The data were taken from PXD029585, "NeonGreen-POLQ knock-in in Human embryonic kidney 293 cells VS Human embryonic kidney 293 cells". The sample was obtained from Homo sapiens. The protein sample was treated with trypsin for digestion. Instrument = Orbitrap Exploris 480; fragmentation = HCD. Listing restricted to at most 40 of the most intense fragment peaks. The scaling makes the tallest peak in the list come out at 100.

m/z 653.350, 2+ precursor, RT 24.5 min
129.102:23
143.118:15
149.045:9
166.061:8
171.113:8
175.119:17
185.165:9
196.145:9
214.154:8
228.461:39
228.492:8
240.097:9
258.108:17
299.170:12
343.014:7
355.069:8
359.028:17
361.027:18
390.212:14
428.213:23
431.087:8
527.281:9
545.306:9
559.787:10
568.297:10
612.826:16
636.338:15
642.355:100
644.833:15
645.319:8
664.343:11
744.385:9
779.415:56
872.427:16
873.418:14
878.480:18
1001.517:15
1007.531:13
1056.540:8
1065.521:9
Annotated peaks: y1 (175.12), y5 (545.31), y6 (642.36), y7 (779.42), y7++ (390.21), y8 (878.48), y9 (1007.53), y10++ (568.30), b2 (171.11), b3 (299.17), b4 (428.21), b5 (527.28), b6 (664.34), y10-NH3++ (559.79), a2 (143.12), precursor-NH3++ (644.83), int. QE-H2O (240.10), int. QE (258.11)
Candidates:
1) AVQEVHPSPVSR - firm
Modified residues: none; Theoretical neutral mass: 1304.6837 Da; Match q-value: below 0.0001; From protein: Krueppel-like factor 12 (KLF12, Q9Y4X4); Order not fixed by the main ion series: A1-V2, S8-S11